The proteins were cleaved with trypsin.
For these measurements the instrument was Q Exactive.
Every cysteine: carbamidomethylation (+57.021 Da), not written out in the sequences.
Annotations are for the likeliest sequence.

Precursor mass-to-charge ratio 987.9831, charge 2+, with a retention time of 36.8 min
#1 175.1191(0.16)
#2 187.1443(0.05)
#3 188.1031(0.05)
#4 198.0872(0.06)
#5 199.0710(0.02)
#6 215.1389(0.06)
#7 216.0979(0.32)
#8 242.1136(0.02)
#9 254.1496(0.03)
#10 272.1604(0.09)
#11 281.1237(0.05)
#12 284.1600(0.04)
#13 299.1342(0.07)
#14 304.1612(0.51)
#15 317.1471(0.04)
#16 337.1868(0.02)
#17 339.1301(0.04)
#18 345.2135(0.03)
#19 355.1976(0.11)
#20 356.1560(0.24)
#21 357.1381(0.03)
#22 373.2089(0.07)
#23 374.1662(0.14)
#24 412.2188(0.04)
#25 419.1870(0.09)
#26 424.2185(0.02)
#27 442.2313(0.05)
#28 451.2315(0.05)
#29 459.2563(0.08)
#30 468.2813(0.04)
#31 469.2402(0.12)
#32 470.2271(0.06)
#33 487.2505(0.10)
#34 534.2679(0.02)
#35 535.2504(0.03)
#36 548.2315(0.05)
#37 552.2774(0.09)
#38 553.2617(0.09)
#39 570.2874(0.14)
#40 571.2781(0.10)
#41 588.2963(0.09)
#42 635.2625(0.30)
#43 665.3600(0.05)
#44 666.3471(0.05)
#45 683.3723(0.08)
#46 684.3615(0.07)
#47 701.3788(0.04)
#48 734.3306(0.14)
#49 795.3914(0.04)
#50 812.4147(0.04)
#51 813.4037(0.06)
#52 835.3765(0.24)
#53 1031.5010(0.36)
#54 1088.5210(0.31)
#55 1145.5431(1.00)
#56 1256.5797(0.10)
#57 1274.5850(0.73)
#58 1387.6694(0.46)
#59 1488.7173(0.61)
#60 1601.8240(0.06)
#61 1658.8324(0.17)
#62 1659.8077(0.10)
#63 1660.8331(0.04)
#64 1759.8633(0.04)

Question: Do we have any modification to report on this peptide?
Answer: Modifications to report: none.

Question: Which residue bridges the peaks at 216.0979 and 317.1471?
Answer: Spacing 101.0492 -> threonine (T), residue mass 101.0477.

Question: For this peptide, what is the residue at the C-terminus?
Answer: Arginine, symbol R.

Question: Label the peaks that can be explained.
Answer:
* 175.1191 = y1+ +R
* 304.1612 = y2+ +E
* 419.1870 = y3+ +D
* 548.2315 = y4+ +E
* 635.2625 = y5+ +S
* 734.3306 = y6+ +V
* 835.3765 = y7+ +T
* 1031.5010 = y9+ +PV
* 1088.5210 = y10+ +G
* 1145.5431 = y11+ +G
* 1274.5850 = y12+ +E
* 1387.6694 = y13+ +L
* 1488.7173 = y14+ +T
* 1658.8324 = y16+ +GL
* 1759.8633 = y17+ +T
* 216.0979 = b2+ +NT
* 317.1471 = b3+ +T
* 374.1662 = b4+ +G
* 487.2505 = b5+ +L
* 588.2963 = b6+ +T
* 701.3788 = b7+ +L
* 1256.5797 = y12-H2O+
* 198.0872 = b2-H2O+
* 199.0710 = b2-NH3+
* 299.1342 = b3-H2O+
* 356.1560 = b4-H2O+
* 357.1381 = b4-NH3+
* 469.2402 = b5-H2O+
* 470.2271 = b5-NH3+
* 570.2874 = b6-H2O+
* 683.3723 = b7-H2O+
* 684.3615 = b7-NH3+
* 812.4147 = b8-H2O+
* 813.4037 = b8-NH3+
* 188.1031 = a2+
* 459.2563 = a5+
* 187.1443 = int(LT-CO)
* 215.1389 = int(LT)
* 254.1496 = int(GPV)
* 272.1604 = int(TGL)
* 355.1976 = int(GPVT)
* 373.2089 = int(TTGL)

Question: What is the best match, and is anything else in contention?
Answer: {"NTTGLTLEGGPVTVSEDER": "99%"}

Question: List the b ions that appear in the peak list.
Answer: b2, b3, b4, b5, b6 and b7.

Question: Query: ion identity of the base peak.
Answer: The peak at m/z 1145.5431 is the ion y11+, which here means the last 11 residues (GGPVTVSEDER), charge 1+.

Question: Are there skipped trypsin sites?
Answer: Zero missed sites.